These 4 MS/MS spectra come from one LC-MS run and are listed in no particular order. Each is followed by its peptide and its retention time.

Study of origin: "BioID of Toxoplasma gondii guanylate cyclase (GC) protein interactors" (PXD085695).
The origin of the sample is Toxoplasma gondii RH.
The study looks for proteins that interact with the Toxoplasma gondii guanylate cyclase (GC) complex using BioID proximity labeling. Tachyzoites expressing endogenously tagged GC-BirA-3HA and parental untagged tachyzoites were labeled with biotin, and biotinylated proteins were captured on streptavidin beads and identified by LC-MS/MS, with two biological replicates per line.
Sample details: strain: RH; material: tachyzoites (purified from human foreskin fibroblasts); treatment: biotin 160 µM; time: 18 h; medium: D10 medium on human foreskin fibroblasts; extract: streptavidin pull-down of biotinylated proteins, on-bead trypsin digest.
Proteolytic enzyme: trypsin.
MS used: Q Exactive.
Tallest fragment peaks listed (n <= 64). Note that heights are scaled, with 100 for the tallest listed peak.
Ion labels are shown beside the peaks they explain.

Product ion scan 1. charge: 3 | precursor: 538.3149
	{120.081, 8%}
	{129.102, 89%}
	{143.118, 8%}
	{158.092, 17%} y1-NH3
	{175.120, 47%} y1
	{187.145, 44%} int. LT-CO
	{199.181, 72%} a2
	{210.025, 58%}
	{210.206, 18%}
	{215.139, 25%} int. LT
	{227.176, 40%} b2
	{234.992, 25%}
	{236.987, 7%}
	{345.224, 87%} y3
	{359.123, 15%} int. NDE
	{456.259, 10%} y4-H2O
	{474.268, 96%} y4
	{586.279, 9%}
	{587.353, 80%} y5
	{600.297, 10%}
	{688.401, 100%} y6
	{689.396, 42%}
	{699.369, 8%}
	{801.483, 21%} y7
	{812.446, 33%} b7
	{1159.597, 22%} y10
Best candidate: ILVKNDELTLEGIR
Conf.: 0.99
tR = 68.2 min

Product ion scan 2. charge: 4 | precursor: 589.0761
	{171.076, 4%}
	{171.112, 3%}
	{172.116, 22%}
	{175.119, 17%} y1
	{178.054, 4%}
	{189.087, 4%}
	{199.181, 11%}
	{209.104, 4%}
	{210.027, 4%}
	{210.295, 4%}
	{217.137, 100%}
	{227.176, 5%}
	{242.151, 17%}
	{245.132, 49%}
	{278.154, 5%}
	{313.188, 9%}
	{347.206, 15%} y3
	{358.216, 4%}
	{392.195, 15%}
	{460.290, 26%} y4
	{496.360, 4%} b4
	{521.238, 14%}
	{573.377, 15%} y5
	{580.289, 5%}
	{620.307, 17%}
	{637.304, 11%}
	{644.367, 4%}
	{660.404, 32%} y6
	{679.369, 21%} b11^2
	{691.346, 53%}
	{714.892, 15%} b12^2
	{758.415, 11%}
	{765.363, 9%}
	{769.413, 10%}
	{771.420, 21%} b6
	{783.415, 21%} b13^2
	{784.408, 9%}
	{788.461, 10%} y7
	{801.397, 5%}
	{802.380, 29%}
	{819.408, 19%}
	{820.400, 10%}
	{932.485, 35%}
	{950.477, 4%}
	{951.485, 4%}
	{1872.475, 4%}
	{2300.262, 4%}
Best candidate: RLLLC(cam)DTTLRDAHQSLLATR
Conf.: 0.99
tR = 70.8 min

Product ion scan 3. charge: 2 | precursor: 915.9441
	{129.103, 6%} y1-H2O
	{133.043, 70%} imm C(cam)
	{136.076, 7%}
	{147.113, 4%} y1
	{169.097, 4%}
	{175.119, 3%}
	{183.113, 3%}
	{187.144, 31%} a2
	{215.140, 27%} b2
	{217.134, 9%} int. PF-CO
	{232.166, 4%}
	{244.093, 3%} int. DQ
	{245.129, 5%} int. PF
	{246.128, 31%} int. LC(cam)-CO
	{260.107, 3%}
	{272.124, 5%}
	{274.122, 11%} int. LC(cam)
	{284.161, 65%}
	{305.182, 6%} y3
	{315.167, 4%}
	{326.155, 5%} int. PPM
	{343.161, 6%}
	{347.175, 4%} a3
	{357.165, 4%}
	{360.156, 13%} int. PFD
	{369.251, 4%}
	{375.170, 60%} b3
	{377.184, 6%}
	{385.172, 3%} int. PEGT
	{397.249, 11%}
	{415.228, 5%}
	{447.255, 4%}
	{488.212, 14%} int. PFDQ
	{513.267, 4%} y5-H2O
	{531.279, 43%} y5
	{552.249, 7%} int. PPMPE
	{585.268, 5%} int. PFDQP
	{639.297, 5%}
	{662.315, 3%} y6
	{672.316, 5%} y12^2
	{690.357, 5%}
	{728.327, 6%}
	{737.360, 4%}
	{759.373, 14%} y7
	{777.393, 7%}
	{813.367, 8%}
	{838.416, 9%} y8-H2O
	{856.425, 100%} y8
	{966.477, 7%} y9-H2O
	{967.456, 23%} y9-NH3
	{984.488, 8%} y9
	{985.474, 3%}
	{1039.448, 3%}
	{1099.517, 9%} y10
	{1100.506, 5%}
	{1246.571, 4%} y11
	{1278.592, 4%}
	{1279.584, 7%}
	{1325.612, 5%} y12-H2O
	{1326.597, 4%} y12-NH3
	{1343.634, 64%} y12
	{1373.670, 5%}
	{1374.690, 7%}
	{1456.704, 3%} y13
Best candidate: TLC(cam)IPFDQPPMPEGTK
Conf.: 0.99
tR = 83.8 min

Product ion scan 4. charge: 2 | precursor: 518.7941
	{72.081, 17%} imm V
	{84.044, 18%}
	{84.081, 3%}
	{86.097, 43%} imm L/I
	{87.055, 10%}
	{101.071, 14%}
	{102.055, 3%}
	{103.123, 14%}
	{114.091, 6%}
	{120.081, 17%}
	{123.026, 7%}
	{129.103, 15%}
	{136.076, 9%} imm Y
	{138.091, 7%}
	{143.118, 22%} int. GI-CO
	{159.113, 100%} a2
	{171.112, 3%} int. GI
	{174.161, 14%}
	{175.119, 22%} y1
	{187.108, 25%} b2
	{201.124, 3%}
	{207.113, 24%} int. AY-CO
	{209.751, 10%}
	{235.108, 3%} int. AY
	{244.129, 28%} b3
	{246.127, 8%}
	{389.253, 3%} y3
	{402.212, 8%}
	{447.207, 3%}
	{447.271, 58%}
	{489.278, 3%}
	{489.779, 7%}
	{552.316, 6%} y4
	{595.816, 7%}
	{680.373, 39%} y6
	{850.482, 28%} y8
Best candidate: SVGIGAYLTR
Conf.: 0.99
tR = 61.2 min